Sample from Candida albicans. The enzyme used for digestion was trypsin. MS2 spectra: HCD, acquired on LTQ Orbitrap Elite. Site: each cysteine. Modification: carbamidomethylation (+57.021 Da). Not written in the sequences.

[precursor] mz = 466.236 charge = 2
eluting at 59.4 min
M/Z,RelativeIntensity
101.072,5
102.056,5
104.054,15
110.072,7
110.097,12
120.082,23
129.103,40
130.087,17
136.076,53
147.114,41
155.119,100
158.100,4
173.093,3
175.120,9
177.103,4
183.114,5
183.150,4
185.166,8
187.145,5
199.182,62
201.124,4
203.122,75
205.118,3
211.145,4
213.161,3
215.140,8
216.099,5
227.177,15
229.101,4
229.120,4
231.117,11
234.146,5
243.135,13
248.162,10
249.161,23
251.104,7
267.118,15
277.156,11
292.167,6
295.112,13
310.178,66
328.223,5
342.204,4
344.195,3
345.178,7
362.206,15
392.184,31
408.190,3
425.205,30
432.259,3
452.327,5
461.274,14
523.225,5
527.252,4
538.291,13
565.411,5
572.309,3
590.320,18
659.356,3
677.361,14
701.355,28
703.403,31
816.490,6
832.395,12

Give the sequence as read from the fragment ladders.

The precursor ion (m/z 466.236, charge 2+) has a neutral mass of 930.457 Da.

Beginning at water plus a proton (19.018), read the y ions from the C-terminus:
y1 147.114: +128.096 = K
y2 310.178: +163.064 = Y
y3 425.205: +115.027 = D
y4 538.291: +113.086 = L/I
y5 701.355: +163.064 = Y
y6 832.395: +131.040 = M
From the last y ion to the intact peptide (MH+): 99.07 = V

This spectrum was matched to VMYIDYK, which has a computed mass of 930.452 Da. Caveat: nothing in these steps tells L from I.

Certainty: 99%
Fragment annotation:
147.114: y(1)
310.178: y(2)
425.205: y(3)
538.291: y(4)
701.355: y(5)
832.395: y(6)
231.117: b(2)
129.103: y(1)-H2O
130.087: y(1)-NH3
292.167: y(2)-H2O
408.190: y(6)-NH3 2+
203.122: a(2)
392.184: int. YID
523.225: int. MYID
104.054: immonium M
136.076: immonium Y
Likely also present: IIIEVNTK (2+), giving b(2) 227.177, y(2) 248.162, y(3) 362.206, y(4) 461.274, y(5) 590.320, y(6) 703.403, y(7) 816.490